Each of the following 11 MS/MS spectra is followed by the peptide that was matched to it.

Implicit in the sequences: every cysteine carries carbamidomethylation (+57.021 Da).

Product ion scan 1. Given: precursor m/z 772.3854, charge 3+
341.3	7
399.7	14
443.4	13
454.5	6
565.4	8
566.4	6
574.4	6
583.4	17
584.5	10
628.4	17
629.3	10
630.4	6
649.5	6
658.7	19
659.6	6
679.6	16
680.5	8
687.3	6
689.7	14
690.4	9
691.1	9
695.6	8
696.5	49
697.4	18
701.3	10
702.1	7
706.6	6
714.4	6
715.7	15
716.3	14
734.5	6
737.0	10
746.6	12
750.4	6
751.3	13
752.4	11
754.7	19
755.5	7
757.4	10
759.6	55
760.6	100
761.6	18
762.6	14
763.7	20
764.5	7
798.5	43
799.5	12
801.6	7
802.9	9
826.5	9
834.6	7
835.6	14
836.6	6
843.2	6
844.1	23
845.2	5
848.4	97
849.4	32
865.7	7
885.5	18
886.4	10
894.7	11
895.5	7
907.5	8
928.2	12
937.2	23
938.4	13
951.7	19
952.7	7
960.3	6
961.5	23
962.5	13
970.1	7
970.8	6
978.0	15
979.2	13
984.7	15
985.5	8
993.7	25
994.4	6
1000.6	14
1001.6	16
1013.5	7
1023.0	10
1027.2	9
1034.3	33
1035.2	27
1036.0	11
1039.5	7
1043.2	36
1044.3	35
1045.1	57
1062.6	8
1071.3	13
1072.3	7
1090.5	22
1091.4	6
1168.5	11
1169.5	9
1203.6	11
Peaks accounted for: 701.3: y6 | 798.5: y7 +P | 885.5: y8 +S | 1000.6: y9 +D | 574.4: y10 2+ +F | 937.2: y17 2+ | 993.7: y18 2+ +L | 1043.2: y19 2+ +V | 1039.5: b10 | 1168.5: b11 +E | 658.7: b12 2+ +F | 759.6: b14 2+ +DS | 1071.3: b20 2+ | 341.3: y3-H2O | 443.4: b4 or y8 2+ | 799.5: y7 iso1 | 886.4: y8 iso1 | 1169.5: b11 iso1
Matches:
* VMVLDSGHVTEFDSPDNLLAR 0.99

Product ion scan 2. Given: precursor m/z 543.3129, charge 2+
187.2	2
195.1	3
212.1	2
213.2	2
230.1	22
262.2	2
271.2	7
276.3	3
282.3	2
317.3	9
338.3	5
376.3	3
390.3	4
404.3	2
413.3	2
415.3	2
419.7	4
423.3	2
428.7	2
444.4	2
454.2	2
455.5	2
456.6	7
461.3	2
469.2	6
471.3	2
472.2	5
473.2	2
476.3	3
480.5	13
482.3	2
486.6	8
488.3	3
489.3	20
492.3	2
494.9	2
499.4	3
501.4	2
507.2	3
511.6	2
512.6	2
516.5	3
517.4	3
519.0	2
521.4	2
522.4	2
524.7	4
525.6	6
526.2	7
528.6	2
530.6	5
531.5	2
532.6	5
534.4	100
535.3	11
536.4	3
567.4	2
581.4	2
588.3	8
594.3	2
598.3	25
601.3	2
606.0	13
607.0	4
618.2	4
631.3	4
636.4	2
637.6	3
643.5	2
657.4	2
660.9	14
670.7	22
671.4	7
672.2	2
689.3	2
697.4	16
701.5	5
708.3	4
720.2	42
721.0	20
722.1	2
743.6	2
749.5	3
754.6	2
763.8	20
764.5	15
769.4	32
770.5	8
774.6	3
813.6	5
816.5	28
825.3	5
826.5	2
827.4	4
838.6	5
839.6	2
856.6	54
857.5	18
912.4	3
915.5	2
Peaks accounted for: 488.3: y4 | 769.4: y7 +PAI | 856.6: y8 +S | 230.1: b2 +TQ | 317.3: b3 +S | 598.3: b6 +PAI | 838.6: y8-H2O | 213.2: b2-NH3 | 581.4: b6-NH3 | 534.4: p-H2O 2+ | 770.5: y7 iso1 | 839.6: y8-H2O iso1 | 857.5: y8 iso1
Matches:
* TQSPAIDILK 0.99

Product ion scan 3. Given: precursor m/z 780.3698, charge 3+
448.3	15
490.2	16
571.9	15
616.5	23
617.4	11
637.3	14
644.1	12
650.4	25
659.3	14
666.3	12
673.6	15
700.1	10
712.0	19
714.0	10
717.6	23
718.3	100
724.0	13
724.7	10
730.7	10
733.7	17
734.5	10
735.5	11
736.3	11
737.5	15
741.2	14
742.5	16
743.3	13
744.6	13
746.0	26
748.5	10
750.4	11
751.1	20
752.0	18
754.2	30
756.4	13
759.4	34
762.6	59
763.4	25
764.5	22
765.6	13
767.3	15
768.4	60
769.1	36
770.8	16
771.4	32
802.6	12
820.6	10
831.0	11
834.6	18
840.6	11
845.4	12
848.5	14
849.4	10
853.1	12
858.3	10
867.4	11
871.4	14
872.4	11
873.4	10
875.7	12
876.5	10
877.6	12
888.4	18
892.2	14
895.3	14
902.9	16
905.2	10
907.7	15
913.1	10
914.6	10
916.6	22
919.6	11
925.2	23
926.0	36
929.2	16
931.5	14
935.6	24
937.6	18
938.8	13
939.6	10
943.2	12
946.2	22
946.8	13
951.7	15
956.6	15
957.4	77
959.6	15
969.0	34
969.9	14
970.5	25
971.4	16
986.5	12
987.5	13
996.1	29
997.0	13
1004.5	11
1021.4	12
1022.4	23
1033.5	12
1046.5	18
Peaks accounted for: 448.3: y4 | 848.5: y8 | 935.6: y9 +S | 1022.4: y10 +S | 969.0: y19 2+ | 490.2: b5 | 970.5: b10 | 996.1: b20 2+ | 849.4: y8 iso1 | 971.4: b10 iso1
Matches:
* DASESPANTPFSLSSDDGIVTTK 0.90

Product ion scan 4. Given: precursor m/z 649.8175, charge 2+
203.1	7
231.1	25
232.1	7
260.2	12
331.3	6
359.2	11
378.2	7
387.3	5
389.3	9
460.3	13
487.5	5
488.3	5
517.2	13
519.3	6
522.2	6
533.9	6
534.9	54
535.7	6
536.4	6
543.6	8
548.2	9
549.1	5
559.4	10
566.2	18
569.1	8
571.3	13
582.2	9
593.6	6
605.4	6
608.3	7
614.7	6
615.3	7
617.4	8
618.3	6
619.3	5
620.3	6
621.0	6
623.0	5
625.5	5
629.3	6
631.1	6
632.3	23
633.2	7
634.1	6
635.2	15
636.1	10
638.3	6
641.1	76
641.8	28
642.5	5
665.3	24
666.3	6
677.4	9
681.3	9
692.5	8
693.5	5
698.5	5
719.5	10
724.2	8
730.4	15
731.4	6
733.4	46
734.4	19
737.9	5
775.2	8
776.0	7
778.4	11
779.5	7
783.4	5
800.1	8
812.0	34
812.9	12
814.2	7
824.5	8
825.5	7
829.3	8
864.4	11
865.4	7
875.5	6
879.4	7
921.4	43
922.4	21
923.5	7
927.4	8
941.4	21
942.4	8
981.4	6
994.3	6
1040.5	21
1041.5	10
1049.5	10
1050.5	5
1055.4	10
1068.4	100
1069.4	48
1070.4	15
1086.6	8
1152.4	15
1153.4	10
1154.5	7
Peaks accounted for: 260.2: y2 +IK | 331.3: y3 +A | 460.3: y4 +E | 559.4: y5 +V | 733.4: y7 +SS | 864.4: y8 +M | 921.4: y9 +G | 1068.4: y10 +F | 534.9: y10 2+ | 231.1: b2 +TE | 378.2: b3 +F | 566.2: b5 +GM | 1152.4: b11 | 629.3: y6-NH3 | 548.2: b5-H2O | 635.2: b6-H2O | 203.1: a2 | 641.1: p-H2O 2+ | 734.4: y7 iso1 | 865.4: y8 iso1 | 922.4: y9 iso1 | 1069.4: y10 iso1 | 1153.4: b11 iso1
Matches:
* TEFGMSSVEAIK 0.99

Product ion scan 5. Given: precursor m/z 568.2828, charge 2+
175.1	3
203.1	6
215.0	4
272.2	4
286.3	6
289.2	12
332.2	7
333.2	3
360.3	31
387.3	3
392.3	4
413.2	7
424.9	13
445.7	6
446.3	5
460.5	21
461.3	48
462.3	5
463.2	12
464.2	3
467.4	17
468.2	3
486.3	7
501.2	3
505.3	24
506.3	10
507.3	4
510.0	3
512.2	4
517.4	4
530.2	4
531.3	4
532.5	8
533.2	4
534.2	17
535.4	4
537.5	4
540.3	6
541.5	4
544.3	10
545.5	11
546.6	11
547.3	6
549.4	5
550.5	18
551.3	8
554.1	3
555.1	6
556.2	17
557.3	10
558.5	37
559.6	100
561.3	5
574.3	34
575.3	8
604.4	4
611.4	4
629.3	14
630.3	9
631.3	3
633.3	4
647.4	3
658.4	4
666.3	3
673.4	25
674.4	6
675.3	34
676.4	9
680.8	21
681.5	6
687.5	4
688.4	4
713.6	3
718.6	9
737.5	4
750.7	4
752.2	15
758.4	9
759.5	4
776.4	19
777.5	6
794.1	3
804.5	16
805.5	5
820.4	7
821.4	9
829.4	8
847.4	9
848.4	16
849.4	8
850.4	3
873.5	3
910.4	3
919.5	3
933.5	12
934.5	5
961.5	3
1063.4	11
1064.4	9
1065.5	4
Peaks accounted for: 289.2: y2 +NR | 360.3: y3 +A | 461.3: y4 +T | 574.3: y5 +L | 673.4: y6 +V | 804.5: y7 +M | 933.5: y8 +E | 467.4: y8 2+ | 203.1: b2 +AM | 332.2: b3 +E | 463.2: b4 +M | 675.3: b6 +VL | 776.4: b7 +T | 847.4: b8 +A | 961.5: b9 +N | 272.2: y2-NH3 | 544.3: b5-H2O | 758.4: b7-H2O | 829.4: b8-H2O | 534.2: a5 | 559.6: p-H2O 2+ | 462.3: y4 iso1 | 464.2: b4 iso1 | 575.3: y5 iso1 | 674.4: y6 iso1 | 676.4: b6 iso1 | 759.5: b7-H2O iso1 | 777.5: b7 iso1 | 805.5: y7 iso1 | 934.5: y8 iso1
Matches:
* AMEMVLTANR 0.99

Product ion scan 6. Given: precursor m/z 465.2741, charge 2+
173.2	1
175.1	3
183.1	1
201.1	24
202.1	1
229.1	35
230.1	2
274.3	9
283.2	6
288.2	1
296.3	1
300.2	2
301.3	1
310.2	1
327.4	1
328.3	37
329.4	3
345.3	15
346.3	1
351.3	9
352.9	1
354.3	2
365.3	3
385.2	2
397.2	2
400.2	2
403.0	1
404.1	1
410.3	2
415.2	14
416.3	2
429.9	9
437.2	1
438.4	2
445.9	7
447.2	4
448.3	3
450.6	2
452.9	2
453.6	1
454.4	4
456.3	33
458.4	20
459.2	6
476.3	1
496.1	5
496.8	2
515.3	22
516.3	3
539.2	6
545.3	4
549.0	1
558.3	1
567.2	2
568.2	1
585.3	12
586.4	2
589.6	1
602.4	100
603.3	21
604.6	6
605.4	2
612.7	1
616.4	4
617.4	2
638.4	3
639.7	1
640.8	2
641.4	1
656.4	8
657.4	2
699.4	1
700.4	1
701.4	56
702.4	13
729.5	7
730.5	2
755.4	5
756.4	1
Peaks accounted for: 175.1: y1 +R | 274.3: y2 +V | 345.3: y3 +A | 458.4: y4 +L | 515.3: y5 +G | 602.4: y6 +S | 701.4: y7 +V | 351.3: y7 2+ | 229.1: b2 +DL | 328.3: b3 +V | 415.2: b4 +S | 585.3: b6 +GL | 656.4: b7 +A | 755.4: b8 +V | 454.4: b5-H2O | 638.4: b7-H2O | 201.1: a2 | 300.2: a3 | 456.3: p-H2O 2+ | 416.3: b4 iso1 | 459.2: y4 iso1 | 516.3: y5 iso1 | 586.4: b6 iso1 | 603.3: y6 iso1 | 657.4: b7 iso1 | 702.4: y7 iso1 | 756.4: b8 iso1
Matches:
* DLVSGLAVR 0.99

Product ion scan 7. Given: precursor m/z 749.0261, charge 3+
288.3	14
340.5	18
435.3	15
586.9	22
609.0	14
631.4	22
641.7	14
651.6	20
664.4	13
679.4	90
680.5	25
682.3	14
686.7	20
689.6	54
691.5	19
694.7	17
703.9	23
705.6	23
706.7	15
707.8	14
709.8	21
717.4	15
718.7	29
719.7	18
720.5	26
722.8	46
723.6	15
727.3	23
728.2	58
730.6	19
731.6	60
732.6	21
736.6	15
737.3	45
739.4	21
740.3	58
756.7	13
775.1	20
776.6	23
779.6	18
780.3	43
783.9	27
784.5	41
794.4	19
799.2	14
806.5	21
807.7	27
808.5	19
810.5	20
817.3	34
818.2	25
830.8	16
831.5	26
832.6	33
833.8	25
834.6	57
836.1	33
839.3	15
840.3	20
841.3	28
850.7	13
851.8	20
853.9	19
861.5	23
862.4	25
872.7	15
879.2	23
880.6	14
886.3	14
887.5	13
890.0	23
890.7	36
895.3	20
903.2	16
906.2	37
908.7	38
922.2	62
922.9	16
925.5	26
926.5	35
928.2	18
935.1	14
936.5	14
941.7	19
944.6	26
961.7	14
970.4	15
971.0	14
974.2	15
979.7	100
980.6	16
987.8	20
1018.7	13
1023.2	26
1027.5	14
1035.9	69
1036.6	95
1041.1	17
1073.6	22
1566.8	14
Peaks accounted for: 288.3: y2 +IR | 435.3: y3 +F | 679.4: y5 +PF | 810.5: y6 +M | 925.5: y7 +D | 586.9: y9 2+ +SC | 651.6: y10 2+ +E | 631.4: b6 | 831.5: b8 +SL | 944.6: b9 +L | 1073.6: b10 +E | 718.7: b13 2+ +SCD | 1566.8: b14 +M | 783.9: b14 2+ | 832.6: b15 2+ +P | 906.2: b16 2+ +F | 979.7: b17 2+ +F | 1035.9: b18 2+ +I | 680.5: y5 iso1
Matches:
* ELGPSFSLLESCDMPFFIR 0.90

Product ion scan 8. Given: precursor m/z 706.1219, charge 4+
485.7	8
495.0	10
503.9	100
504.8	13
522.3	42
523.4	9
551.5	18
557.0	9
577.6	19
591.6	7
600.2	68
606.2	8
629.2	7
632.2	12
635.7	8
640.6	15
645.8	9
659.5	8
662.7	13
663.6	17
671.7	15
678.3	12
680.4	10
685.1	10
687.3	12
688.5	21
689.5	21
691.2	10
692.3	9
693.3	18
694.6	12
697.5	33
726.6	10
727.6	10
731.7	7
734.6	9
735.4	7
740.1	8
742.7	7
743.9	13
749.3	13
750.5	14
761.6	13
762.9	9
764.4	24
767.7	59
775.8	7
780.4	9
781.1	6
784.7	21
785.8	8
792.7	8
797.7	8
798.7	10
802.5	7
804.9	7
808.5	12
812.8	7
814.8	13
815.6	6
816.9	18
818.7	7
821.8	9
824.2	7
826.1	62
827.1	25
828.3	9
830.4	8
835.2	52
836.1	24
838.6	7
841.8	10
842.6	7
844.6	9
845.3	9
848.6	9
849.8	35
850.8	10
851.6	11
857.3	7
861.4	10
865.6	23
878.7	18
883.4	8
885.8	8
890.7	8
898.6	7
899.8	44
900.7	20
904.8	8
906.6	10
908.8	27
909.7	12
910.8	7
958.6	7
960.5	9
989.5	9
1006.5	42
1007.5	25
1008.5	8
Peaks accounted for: 522.3: y4 | 1006.5: y9 | 503.9: y9 2+ | 784.7: b14 2+ | 835.2: b15 2+ +T | 826.1: b15-H2O 2+ | 523.4: y4 iso1 | 1007.5: y9 iso1
Matches:
* VAELEAIVEKEIQDTFPSSNVFVTR 0.90

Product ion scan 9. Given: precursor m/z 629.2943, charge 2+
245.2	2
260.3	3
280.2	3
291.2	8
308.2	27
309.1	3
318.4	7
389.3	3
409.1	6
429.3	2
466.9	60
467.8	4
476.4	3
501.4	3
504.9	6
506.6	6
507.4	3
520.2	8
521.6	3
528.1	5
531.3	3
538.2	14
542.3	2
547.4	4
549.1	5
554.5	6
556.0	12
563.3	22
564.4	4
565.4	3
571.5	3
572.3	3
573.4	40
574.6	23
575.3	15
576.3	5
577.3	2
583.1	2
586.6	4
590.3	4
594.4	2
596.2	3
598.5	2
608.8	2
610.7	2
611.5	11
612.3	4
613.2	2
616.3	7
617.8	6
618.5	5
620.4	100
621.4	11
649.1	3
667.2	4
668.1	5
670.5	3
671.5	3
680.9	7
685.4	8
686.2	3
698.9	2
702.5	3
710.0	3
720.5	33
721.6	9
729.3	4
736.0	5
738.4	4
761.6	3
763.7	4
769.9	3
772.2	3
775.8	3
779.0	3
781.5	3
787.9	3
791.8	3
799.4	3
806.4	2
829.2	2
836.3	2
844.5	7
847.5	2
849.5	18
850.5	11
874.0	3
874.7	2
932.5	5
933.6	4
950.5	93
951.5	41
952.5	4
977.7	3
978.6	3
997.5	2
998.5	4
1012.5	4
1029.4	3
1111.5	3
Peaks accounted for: 260.3: y2 +LK | 389.3: y3 +E | 476.4: y4 +S | 573.4: y5 +P | 720.5: y6 +F | 849.5: y7 +E | 950.5: y8 +T | 556.0: y9 2+ +C | 308.2: b2 +FC | 538.2: b4 +TE | 685.4: b5 +F | 998.5: b8 +PSE | 1111.5: b9 +L | 702.5: y6-H2O | 466.9: y8-H2O 2+ | 520.2: b4-H2O | 280.2: a2 | 620.4: p-H2O 2+ | 686.2: b5 iso1 | 721.6: y6 iso1 | 850.5: y7 iso1 | 951.5: y8 iso1
Matches:
* FCTEFPSELK 0.99

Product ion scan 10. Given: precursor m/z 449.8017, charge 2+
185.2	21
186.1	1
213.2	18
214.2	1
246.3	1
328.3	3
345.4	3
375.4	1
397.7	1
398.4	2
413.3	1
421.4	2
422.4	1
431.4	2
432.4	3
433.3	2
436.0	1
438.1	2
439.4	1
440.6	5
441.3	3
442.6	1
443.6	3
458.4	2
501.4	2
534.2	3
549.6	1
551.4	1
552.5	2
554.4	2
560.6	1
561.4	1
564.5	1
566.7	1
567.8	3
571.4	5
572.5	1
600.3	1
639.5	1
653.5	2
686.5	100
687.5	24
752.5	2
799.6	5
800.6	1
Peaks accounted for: 345.4: y3 +VVK | 458.4: y4 +L | 571.4: y5 +L | 686.5: y6 +D | 799.6: y7 +I | 213.2: b2 +VI | 653.5: b6 | 752.5: b7 +V | 185.2: a2 | 572.5: y5 iso1 | 687.5: y6 iso1 | 800.6: y7 iso1
Matches:
* VIDLLVVK 0.99

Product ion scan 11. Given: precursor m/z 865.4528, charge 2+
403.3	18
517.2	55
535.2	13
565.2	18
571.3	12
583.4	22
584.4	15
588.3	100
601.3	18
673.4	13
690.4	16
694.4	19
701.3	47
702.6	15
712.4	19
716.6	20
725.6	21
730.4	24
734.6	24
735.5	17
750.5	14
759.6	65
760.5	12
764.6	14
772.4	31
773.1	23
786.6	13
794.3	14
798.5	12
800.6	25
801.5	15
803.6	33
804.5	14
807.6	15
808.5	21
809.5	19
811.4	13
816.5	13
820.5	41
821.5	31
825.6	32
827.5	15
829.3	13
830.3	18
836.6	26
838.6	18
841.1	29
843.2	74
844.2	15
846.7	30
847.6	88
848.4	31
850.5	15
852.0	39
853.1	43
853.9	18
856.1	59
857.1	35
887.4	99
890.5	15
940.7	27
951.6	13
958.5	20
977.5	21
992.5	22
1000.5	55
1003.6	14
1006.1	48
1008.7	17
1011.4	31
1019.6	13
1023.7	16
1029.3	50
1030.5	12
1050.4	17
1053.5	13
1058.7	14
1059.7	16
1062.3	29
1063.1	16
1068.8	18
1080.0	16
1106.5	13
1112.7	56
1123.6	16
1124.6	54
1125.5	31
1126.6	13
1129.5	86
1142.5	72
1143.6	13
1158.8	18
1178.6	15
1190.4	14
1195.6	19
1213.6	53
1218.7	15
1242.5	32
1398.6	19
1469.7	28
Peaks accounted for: 403.3: y4 | 517.2: y5 +N | 588.3: y6 +A | 701.3: y7 +I | 772.4: y8 +A | 887.4: y9 +D | 1000.5: y10 +I | 1129.5: y11 +E | 565.2: y11 2+ | 1242.5: y12 +L | 601.3: b6 | 730.4: b7 +E | 958.5: b9 +ID | 1029.3: b10 +A | 1142.5: b11 +I | 1213.6: b12 +A | 1398.6: b14 +NA | 1469.7: b15 +A | 571.3: y6-NH3 | 1011.4: b10-H2O | 1124.6: b11-H2O | 1195.6: b12-H2O | 856.1: p-H2O 2+ | 1030.5: b10 iso1 | 1125.5: b11-H2O iso1 | 1143.6: b11 iso1
Matches:
* GDITTLEIDAIANAANK 0.99

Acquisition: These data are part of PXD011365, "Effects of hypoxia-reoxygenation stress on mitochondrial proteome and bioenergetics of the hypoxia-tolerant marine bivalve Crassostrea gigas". The sample originates from Magallana gigas. The study asks how hypoxia-reoxygenation stress changes mitochondrial function and the mitochondrial proteome and phosphoproteome of the hypoxia-tolerant Pacific oyster. Gill mitochondria from oysters exposed to normoxia (control), 24 h hypoxia, or hypoxia followed by 1 h reoxygenation were analysed. Total mitochondrial proteome (n=3 per condition) and phosphoprotein-enriched fractions (n=5 per condition) were measured. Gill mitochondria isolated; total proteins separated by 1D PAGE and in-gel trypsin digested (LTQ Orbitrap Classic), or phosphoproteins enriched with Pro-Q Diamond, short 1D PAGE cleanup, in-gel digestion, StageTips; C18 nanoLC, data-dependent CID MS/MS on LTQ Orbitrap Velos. Cleaved with trypsin. Fragment tolerance: 0.5 m/z.